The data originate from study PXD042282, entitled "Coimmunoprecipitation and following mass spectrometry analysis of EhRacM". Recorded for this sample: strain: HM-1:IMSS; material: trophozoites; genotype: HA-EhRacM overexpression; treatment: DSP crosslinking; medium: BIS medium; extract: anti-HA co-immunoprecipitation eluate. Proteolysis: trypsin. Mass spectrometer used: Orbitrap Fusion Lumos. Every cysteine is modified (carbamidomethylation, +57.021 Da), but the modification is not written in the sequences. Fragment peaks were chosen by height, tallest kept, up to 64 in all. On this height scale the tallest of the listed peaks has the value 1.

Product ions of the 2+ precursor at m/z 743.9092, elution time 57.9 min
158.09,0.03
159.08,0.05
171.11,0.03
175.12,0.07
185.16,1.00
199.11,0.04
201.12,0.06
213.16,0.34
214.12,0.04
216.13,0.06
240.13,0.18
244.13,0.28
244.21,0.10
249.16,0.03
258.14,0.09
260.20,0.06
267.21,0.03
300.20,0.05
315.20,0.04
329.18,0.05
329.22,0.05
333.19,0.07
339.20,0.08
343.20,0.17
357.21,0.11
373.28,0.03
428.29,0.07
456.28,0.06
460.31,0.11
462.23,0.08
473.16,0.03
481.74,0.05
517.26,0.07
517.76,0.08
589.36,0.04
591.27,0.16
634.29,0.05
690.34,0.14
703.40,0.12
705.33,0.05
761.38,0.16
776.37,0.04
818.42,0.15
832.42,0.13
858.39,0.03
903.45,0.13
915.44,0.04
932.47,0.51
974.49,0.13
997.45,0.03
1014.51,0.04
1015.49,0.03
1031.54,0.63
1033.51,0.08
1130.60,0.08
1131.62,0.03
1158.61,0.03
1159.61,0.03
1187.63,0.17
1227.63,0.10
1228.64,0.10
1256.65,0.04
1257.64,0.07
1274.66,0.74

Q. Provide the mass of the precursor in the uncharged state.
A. The expression (m/z − 1.00728) × 2 evaluates to 1485.804 Da.

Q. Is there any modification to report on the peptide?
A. No, none to report.

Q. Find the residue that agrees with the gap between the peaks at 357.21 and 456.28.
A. Peak-to-peak difference 99.07; matches valine (V), residue mass 99.07.

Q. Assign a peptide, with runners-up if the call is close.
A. VISGVVNDNESLLK - 99%

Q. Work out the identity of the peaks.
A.
m/z 185.16: a2
m/z 1274.66: y12
m/z 1031.54: y9
m/z 932.47: y8
m/z 213.16: b2
m/z 244.13: internal SGV
m/z 240.13: internal ISG-H2O
m/z 1187.63: y11
m/z 343.20: internal SGVV
m/z 818.42: y7
m/z 703.40: y6
m/z 460.31: y4
m/z 357.21: b4
m/z 258.14: internal ISG
m/z 339.20: b4-H2O
m/z 1130.60: y10
m/z 428.29: a5
m/z 1257.64: y12-NH3
m/z 456.28: b5
m/z 201.12: internal IS
m/z 260.20: y2
m/z 329.22: a4
m/z 1256.65: y12-H2O
m/z 915.44: y8-NH3
m/z 589.36: y5
m/z 214.12: internal VN
m/z 1014.51: y9-NH3
m/z 473.16: internal NDNE
m/z 373.28: y3

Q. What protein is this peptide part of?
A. PCI domain-containing protein (EHI_143550, C4M816), residues 17 to 30.

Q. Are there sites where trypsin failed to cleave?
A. No missed cleavages.

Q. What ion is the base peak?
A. Ion: a2. m/z: 185.16. Corresponds to the first 2 residues (VI), charge 1+, minus CO.